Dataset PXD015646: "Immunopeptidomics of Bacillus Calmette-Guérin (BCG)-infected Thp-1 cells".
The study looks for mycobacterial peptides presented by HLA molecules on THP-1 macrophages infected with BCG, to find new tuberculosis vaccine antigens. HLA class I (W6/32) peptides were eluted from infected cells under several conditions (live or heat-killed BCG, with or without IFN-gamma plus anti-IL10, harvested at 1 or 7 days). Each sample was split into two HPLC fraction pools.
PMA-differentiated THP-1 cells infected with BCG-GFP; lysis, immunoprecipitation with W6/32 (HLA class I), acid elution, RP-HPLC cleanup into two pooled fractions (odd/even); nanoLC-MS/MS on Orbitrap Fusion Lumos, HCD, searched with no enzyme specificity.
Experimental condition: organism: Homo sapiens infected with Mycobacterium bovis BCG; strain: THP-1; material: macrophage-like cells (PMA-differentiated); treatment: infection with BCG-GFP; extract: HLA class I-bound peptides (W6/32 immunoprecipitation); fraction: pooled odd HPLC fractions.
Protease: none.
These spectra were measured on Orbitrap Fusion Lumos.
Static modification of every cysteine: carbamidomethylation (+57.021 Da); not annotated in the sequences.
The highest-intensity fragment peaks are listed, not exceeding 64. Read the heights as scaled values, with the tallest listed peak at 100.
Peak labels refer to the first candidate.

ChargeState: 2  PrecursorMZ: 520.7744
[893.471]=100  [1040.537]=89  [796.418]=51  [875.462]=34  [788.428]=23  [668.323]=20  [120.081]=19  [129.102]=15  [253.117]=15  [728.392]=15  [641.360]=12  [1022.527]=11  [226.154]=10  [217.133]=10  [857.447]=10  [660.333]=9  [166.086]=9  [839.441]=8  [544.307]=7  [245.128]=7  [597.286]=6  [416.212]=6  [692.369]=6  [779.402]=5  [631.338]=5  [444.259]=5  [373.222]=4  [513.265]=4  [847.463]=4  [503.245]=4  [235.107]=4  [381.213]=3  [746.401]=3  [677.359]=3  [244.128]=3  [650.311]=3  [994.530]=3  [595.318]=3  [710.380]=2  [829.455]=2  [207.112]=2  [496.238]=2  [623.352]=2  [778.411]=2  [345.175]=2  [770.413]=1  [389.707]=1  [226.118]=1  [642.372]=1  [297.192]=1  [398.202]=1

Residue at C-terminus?
F = phenylalanine.

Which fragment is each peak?
893.471 y8
1040.537 parent
796.418 y7
875.462 b8
788.428 b7
668.323 y6
120.081 immonium F
253.117 y2
641.360 int(PKATDK)
226.154 int(PK)
217.133 a2
857.447 b8-H2O
660.333 b6
166.086 y1
245.128 b2
597.286 y5
416.212 int(KATD)
444.259 b4
373.222 b3
513.265 int(PKATD)
847.463 a8
235.107 y2-H2O
381.213 y3
244.128 int(DK)
650.311 y6-H2O
496.238 y4
778.411 y7-H2O
345.175 int(TDK)
770.413 b7-H2O
389.707 y7-H2O(2+)
297.192 int(PKA)

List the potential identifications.
FPKATDKSF, very high